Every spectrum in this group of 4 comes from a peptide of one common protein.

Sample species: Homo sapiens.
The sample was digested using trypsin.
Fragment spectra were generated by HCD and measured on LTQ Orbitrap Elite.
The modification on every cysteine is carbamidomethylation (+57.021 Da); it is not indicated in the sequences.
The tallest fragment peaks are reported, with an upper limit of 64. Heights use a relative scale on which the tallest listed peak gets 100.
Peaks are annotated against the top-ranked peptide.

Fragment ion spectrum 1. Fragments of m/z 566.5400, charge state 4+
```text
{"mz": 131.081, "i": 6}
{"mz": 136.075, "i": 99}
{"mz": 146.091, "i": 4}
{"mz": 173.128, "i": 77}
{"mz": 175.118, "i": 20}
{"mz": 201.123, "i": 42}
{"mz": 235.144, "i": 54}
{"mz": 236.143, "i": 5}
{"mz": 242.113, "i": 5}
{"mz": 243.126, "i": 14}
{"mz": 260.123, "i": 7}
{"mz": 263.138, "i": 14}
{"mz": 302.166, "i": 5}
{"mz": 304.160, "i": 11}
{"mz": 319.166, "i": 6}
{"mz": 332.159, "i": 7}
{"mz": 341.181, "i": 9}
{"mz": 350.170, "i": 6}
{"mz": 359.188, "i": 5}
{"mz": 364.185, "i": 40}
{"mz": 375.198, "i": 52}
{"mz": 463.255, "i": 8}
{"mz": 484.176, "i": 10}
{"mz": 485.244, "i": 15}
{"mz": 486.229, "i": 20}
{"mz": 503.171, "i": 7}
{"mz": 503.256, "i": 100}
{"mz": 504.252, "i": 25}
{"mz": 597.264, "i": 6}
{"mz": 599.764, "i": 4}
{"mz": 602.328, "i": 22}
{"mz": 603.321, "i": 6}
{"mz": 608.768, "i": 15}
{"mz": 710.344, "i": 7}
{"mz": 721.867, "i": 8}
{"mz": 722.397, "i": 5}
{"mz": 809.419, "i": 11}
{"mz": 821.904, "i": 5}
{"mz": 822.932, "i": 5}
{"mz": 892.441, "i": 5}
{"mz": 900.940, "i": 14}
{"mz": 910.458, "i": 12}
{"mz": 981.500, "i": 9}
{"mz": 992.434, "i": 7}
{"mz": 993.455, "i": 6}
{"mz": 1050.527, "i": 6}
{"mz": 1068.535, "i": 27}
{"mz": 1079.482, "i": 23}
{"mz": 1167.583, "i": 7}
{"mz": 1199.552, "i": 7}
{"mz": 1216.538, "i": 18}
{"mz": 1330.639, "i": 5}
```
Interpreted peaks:
* 175.118 = y1 +R
* 304.160 = y2 +E
* 375.198 = y3 +A
* 503.256 = y4 +Q
* 602.328 = y5 +V
* 992.434 = y9
* 1079.482 = y10 +S
* 1216.538 = y11 +H
* 608.768 = y11++
* 721.867 = y13++ +IL
* 821.904 = y15++ +TV
* 900.940 = y17++ +SA
* 201.123 = b2 +SL
* 364.185 = b3 +Y
* 463.255 = b4 +V
* 485.244 = y4-H2O
* 486.229 = y4-NH3
* 243.126 = y4-H2O++
* 599.764 = y11-H2O++
* 892.441 = y17-NH3++
* 603.321 = b6-H2O
* 173.128 = a2
* 235.144 = int YV-CO
* 242.113 = int SAT-H2O
* 260.123 = int SAT
* 263.138 = int YV
* 332.159 = int YVS-H2O
* 350.170 = int YVS
* 136.075 = Imm-Y
ID: SLYVSATVILHSGSDMVQAER [secure, 99%]

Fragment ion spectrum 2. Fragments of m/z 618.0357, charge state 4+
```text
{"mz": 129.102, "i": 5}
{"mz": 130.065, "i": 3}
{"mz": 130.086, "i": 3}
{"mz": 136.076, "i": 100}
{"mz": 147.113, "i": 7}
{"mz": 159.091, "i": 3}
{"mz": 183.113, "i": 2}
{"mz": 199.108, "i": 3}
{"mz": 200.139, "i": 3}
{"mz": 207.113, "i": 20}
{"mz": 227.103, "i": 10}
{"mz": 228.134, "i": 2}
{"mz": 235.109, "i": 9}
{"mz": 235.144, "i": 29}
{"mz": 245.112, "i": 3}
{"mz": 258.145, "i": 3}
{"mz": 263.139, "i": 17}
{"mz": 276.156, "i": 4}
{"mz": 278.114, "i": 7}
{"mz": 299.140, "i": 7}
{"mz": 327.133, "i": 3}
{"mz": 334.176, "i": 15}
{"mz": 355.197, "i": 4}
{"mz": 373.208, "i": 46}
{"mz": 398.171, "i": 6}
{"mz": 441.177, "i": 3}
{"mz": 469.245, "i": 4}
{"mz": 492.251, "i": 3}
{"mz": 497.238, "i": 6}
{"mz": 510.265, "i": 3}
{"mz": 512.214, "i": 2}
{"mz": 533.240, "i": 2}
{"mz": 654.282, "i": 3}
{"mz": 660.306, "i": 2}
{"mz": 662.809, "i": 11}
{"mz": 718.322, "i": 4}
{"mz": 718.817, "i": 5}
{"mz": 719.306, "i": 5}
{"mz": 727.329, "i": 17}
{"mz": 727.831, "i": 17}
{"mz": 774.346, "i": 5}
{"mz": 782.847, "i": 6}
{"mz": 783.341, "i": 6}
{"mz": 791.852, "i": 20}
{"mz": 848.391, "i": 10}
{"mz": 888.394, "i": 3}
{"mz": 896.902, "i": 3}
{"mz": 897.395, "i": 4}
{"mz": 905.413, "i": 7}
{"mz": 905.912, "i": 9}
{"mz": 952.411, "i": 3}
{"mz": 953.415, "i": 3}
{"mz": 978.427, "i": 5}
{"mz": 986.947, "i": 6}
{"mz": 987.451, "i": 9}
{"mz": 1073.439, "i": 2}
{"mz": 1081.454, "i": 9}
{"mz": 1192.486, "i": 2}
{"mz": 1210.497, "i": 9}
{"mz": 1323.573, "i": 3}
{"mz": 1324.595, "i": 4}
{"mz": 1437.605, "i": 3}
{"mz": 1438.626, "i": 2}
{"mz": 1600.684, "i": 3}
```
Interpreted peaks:
* 147.113 = y1 +K
* 276.156 = y2 +E
* 373.208 = y3 +P
* 510.265 = y4 +H
* 662.809 = y10++
* 727.329 = y11++ +E
* 791.852 = y12++ +E
* 848.391 = y13++ +L
* 905.413 = y14++ +N
* 986.947 = y15++ +Y
* 263.139 = b2 +VY
* 334.176 = b3 +A
* 497.238 = b4 +Y
* 660.306 = b5 +Y
* 774.346 = b6 +N
* 129.102 = y1-H2O
* 130.086 = y1-NH3
* 258.145 = y2-H2O
* 355.197 = y3-H2O
* 718.322 = y11-H2O++
* 718.817 = y11-NH3++
* 782.847 = y12-H2O++
* 783.341 = y12-NH3++
* 896.902 = y14-NH3++
* 978.427 = y15-NH3++
* 235.144 = a2
* 469.245 = a4
* 199.108 = int PE-CO
* 200.139 = int NL-CO
* 207.113 = int YA-CO
* 227.103 = int PE
* 228.134 = int NL
* 235.109 = int YA
* 278.114 = int YN
* 299.140 = int YY-CO
* 327.133 = int YY
* 398.171 = int YAY
* 441.177 = int YYN
* 512.214 = int AYYN
* 136.076 = Imm-Y
* 727.831 = y11++ isotope
* 905.912 = y14++ isotope
* 987.451 = y15++ isotope
ID: VYAYYNLEESCTRFYHPEK [secure, 99%]

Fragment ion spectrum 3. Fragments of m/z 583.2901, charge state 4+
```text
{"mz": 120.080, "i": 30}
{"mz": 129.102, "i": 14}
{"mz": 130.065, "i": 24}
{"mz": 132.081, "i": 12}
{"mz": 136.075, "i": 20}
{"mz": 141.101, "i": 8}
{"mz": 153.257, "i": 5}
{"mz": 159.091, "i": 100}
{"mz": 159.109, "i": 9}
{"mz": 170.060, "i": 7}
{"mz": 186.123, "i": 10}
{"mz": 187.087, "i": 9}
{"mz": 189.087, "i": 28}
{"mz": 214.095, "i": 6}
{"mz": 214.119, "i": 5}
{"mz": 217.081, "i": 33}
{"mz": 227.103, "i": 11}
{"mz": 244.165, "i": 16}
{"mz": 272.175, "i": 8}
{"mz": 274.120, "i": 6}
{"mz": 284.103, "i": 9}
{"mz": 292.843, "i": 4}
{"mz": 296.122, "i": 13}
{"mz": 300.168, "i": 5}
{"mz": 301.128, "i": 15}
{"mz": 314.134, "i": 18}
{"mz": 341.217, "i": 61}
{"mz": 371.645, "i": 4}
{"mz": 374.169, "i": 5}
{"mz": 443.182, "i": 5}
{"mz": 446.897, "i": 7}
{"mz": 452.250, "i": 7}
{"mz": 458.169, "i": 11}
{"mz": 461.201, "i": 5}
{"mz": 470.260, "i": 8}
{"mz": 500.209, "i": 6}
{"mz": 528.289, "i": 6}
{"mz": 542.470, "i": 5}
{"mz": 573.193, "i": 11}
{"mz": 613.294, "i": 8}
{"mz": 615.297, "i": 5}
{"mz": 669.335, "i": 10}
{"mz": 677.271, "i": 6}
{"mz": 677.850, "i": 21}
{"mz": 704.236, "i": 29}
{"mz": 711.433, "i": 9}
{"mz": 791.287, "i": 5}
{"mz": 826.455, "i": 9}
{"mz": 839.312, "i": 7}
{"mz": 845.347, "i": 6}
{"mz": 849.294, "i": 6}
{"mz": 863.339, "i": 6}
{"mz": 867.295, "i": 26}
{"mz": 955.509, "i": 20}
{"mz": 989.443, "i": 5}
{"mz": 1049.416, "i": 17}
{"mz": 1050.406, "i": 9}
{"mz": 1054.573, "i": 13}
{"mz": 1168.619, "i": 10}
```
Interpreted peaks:
* 244.165 = y2 +PK
* 341.217 = y3 +P
* 470.260 = y4 +E
* 711.433 = y6 +LK
* 826.455 = y7 +D
* 955.509 = y8 +E
* 1054.573 = y9 +V
* 1168.619 = y10 +N
* 677.850 = y11++ +W
* 217.081 = b2 +SE
* 461.201 = b4 +FP
* 677.271 = b6 +ES
* 129.102 = y1-H2O
* 452.250 = y4-H2O
* 669.335 = y11-NH3++
* 845.347 = b7-H2O
* 189.087 = a2
* 186.123 = int NV-CO
* 214.119 = int NV
* 227.103 = int PE
* 272.175 = int WL-CO
* 274.120 = int SW
* 296.122 = int PES-H2O
* 300.168 = int WL
* 301.128 = int WN
* 314.134 = int PES
* 374.169 = int EFP
* 500.209 = int PESW
* 613.294 = int PESWL
* 120.080 = Imm-F
* 159.091 = Imm-W
ID: SEFPESWLWNVEDLKEPPK [secure, 99%]

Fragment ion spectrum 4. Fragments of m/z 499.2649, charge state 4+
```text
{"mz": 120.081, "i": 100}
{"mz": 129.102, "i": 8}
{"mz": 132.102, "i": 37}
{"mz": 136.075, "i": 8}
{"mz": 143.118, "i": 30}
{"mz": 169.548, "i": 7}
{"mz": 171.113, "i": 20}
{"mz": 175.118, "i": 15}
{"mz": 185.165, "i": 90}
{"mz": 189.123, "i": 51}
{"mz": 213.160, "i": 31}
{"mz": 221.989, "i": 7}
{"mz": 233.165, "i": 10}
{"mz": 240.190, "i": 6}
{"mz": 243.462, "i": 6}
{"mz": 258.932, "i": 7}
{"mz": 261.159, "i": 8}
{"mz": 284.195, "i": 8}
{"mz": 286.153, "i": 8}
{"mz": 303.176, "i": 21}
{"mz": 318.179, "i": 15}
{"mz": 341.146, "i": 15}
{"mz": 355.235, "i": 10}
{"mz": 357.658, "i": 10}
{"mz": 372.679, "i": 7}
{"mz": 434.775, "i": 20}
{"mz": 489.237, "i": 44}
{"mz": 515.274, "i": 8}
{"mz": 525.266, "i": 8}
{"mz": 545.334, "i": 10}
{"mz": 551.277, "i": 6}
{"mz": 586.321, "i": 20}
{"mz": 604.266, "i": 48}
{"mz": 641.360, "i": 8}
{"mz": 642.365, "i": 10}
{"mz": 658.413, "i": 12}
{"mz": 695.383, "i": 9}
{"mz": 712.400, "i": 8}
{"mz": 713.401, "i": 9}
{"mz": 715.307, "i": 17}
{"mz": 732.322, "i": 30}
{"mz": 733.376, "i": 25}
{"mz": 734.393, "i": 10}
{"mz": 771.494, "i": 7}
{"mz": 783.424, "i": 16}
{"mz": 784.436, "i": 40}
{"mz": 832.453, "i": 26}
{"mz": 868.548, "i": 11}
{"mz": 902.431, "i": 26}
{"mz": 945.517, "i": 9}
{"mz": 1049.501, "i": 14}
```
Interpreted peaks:
* 175.118 = y1 +R
* 303.176 = y2 +Q
* 489.237 = y4 +GE
* 604.266 = y5 +D
* 732.322 = y6 +Q
* 902.431 = y8 +GI
* 1049.501 = y9 +F
* 515.274 = b5
* 586.321 = b6 +A
* 733.376 = b7 +F
* 832.453 = b8 +V
* 945.517 = b9 +I
* 286.153 = y2-NH3
* 715.307 = y6-NH3
* 357.658 = y6-H2O++
* 143.118 = int GI-CO
* 171.113 = int GI
* 185.165 = int VI-CO
* 213.160 = int VI
* 233.165 = int IF-CO
* 261.159 = int IF
* 318.179 = int AFV
* 120.081 = Imm-F
ID: KVEGTAFVIFGIQDGEQR [secure, 99%]

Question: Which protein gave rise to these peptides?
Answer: Complement C3 (C3, P01024).